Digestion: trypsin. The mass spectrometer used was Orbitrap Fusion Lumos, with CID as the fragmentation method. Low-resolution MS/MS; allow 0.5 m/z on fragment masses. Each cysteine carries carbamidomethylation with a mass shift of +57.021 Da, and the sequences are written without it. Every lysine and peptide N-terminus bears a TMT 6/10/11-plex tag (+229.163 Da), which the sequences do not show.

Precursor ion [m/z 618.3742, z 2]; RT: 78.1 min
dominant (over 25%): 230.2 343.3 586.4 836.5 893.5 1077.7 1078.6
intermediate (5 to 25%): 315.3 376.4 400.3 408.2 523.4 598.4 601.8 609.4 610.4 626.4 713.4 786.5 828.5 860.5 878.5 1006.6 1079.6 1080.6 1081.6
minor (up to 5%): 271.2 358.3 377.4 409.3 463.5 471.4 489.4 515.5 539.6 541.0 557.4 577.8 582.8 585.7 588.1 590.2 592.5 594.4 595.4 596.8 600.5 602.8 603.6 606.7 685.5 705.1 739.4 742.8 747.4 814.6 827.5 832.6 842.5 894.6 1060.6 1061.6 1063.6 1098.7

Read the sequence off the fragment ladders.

Taking the precursor at m/z 618.3742 with its charge of 2+, we get a neutral mass of 1234.734 Da.

The y ladder begins at 19.018 (water plus a proton) and is read from the C-terminus:
y1 376.4: +357.4 = K(+229.16)
y2 523.4: +147.0 = F
y3 610.4: +87.0 = S
y4 739.4: +129.0 = E
y5 836.5: +97.1 = P
y6 893.5: +57.0 = G
Beyond the last y ion, up to the whole peptide (MH+): 342.2 = L/I with the terminal +229.16

b series, N-terminal end first, starting from the mass of a proton (1.007):
b1 343.3: +342.3 = L/I with the terminal +229.16
b2 400.3: +57.0 = G
b4 626.4: +226.1 = perhaps E + P, or L/I + L/I (order unknown)
b5 713.4: +87.0 = S
b6 860.5: +147.1 = F
Whole peptide (MH+, less water) minus the last b ion: 357.2 = K(+229.16)

Result: LGPESFK, 1234.733 Da (calculated). The ladders do not distinguish L from I.

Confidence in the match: very high
Annotation: y1+ = 376.4, y2+ = 523.4, y3+ = 610.4, y4+ = 739.4, y5+ = 836.5, y6+ = 893.5, b1+ = 343.3, b2+ = 400.3, b4+ = 626.4, b5+ = 713.4, b6+ = 860.5, y1-H2O+ = 358.3, b6-H2O+ = 842.5, a1+ = 315.3, a4+ = 598.4, a6+ = 832.6, p-H2O++ = 609.4, y1+ isotope = 377.4, y6+ isotope = 894.6